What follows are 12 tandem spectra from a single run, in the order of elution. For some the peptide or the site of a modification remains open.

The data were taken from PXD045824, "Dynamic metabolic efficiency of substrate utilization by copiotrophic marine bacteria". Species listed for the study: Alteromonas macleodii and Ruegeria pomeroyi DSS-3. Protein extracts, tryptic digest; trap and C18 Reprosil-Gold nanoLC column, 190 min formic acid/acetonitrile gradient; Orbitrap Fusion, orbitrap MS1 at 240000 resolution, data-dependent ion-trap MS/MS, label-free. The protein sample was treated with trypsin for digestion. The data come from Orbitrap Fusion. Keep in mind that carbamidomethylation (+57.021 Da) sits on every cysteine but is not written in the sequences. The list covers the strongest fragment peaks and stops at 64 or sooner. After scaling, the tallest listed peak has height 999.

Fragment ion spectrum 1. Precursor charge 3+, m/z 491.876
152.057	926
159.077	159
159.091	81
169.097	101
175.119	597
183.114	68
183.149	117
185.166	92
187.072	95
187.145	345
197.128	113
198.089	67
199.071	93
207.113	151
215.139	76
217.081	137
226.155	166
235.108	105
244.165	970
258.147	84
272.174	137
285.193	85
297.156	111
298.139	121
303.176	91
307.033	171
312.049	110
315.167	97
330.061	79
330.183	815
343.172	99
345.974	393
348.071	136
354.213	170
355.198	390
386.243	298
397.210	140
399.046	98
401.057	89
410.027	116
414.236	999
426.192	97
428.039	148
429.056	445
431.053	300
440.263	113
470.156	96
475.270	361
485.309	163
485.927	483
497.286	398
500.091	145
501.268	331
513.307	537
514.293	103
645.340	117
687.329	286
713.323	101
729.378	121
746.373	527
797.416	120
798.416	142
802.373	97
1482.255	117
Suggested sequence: unidentified

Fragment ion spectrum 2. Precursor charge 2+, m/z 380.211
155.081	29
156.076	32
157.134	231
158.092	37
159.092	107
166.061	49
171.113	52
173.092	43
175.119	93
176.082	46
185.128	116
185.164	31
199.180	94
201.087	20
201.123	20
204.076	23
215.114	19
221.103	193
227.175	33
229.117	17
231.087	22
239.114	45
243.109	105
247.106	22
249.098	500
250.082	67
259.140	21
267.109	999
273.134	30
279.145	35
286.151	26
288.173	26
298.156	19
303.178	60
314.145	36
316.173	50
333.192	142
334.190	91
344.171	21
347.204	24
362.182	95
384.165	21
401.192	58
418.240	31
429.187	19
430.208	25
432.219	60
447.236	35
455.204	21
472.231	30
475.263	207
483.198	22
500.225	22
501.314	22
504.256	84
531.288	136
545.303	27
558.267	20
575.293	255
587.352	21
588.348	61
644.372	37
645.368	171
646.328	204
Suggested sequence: LAAGNWK
Match confidence: strong
Not ruled out: none found
Cleavages seen: 5 of 6
Fragment ions: y2 at 333.192, y3 at 447.236, y4 at 504.256, y5 at 575.293, y6 at 646.328, b2 at 185.128, y3-17 at 430.208, y5-17 at 558.267, a2 at 157.134, AGN internal at 243.109, AAGN internal at 314.145, AGNW internal at 429.187, imm(W) at 159.092

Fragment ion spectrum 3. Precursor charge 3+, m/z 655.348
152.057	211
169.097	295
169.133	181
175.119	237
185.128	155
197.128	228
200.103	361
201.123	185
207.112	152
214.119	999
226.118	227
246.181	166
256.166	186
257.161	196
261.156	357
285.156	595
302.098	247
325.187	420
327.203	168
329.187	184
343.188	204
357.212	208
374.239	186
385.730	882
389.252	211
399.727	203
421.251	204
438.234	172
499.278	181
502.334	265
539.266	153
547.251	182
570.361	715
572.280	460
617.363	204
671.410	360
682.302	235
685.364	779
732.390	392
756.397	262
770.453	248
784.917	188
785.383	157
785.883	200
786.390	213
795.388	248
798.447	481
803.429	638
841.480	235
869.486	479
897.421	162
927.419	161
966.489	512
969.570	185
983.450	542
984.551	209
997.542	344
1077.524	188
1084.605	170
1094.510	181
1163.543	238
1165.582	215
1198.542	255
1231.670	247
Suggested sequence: unknown
Several fragments fit a peptide of similar m/z: AAAAIAAGHFDGQITPVQVK, 3+, precursor 655.69. Ions: b3 at 214.119, y2 at 246.181, b4 at 285.156, y3 at 374.239, y5 at 570.361, y6 at 671.410, y9 at 969.570, y10 at 1084.605, y11 at 1231.670

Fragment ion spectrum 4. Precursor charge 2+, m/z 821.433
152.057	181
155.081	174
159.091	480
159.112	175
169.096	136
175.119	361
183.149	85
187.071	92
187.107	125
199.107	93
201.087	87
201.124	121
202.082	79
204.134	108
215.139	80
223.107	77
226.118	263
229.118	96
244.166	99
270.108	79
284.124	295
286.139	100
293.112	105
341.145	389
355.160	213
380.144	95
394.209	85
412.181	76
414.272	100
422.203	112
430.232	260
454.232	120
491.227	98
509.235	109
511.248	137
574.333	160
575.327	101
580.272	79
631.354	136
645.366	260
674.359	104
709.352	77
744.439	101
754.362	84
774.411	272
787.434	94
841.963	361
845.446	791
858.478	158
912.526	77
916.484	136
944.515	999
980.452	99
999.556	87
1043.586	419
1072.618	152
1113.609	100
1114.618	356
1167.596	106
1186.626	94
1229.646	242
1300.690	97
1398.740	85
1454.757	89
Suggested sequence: unassigned
Several fragments fit a peptide of similar m/z: SVGPADAVVAEAGATGLR, 2+, precursor 820.93. Ions: y1 at 175.119, b2 at 187.107, y6 at 574.333, y7 at 645.366, y8 at 774.411, y9 at 845.446, y10 at 944.515, y11 at 1043.586, y12 at 1114.618, y13 at 1229.646, y14 at 1300.690, y16 at 1454.757

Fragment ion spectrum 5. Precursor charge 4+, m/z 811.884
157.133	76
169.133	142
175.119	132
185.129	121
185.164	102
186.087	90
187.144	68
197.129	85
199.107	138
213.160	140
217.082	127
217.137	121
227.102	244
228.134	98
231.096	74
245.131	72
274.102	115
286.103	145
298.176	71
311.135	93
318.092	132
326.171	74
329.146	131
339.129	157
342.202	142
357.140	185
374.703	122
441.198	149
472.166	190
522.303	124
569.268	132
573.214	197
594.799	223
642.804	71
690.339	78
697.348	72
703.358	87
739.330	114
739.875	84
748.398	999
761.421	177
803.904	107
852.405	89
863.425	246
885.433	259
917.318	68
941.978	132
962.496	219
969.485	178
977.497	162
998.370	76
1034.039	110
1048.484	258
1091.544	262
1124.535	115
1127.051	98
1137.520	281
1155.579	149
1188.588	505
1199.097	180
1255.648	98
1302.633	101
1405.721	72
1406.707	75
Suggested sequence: no reliable match

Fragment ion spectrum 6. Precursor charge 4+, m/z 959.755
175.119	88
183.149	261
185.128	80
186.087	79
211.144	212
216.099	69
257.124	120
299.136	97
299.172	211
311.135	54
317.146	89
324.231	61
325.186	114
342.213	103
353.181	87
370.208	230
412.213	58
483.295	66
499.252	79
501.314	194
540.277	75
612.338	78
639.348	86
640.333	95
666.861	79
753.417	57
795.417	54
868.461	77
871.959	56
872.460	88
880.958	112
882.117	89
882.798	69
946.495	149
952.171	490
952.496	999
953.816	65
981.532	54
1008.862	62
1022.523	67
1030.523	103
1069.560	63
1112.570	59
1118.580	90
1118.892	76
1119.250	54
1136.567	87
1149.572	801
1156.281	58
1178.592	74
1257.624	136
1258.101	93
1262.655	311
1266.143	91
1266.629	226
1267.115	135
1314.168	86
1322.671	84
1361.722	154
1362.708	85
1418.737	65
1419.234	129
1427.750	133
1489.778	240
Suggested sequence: not identified

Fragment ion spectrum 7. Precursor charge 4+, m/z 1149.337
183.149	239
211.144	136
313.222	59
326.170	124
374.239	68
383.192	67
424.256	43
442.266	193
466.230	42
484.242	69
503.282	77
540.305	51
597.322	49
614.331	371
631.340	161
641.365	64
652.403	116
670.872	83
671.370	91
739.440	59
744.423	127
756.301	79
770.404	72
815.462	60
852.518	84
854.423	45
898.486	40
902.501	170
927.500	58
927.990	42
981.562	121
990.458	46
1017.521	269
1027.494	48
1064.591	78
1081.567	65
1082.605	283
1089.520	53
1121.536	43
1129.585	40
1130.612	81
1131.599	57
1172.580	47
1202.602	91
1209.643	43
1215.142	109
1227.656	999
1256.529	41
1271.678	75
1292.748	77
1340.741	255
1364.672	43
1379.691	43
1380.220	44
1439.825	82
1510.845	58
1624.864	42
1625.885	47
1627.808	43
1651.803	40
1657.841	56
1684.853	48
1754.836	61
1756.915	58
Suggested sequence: no peptide assigned

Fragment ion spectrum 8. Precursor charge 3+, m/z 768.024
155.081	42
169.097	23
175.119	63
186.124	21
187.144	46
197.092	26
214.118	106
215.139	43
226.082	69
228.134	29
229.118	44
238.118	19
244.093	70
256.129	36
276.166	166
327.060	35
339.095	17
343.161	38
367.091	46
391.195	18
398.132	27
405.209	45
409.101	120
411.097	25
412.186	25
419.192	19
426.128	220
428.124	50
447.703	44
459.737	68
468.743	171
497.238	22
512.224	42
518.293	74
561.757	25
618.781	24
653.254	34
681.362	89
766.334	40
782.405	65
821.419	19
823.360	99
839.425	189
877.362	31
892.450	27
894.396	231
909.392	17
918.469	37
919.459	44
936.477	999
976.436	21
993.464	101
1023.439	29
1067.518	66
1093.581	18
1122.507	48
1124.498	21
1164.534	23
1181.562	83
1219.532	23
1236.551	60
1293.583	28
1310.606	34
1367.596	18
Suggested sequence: unidentified

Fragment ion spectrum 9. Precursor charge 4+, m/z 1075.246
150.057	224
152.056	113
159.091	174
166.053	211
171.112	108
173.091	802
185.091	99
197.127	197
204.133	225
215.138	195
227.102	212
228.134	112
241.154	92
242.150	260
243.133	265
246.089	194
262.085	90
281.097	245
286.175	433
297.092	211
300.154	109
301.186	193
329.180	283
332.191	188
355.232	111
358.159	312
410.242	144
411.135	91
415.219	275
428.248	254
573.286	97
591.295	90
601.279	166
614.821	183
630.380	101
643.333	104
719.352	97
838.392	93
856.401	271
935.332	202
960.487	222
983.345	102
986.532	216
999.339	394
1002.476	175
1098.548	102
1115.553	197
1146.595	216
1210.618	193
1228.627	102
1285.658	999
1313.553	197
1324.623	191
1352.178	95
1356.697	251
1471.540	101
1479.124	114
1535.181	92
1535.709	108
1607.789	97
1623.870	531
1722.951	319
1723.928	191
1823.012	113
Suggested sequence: no confident match

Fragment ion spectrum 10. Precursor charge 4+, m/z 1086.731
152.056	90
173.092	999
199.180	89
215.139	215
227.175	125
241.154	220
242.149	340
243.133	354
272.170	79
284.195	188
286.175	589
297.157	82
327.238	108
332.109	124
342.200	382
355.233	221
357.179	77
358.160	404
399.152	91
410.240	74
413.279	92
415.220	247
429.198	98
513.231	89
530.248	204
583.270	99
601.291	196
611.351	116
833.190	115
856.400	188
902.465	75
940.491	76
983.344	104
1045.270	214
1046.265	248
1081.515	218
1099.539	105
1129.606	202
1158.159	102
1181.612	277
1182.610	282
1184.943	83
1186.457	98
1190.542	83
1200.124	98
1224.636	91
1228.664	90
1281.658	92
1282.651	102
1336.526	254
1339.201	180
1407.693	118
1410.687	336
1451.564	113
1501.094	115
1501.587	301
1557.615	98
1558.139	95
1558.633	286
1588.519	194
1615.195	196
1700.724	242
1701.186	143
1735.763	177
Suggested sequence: none found

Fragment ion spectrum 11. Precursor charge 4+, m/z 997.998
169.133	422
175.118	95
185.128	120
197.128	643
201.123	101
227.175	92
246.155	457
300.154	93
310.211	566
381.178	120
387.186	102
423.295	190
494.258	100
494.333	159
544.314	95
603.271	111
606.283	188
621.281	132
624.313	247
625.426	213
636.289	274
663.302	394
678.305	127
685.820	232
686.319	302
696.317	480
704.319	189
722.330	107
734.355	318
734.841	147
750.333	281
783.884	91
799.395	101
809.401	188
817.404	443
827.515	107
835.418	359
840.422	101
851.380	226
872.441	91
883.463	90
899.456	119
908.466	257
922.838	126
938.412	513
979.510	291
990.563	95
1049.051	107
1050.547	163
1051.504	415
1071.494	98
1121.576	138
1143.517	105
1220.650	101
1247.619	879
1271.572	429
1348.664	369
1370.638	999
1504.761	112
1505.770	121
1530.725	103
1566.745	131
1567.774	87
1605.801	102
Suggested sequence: unknown

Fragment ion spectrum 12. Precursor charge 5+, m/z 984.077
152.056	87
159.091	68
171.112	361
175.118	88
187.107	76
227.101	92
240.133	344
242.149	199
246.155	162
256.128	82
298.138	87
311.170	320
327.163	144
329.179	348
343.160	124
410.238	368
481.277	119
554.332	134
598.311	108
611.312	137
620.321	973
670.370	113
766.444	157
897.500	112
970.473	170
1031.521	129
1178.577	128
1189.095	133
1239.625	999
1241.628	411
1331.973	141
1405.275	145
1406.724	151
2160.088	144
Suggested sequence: no reliable match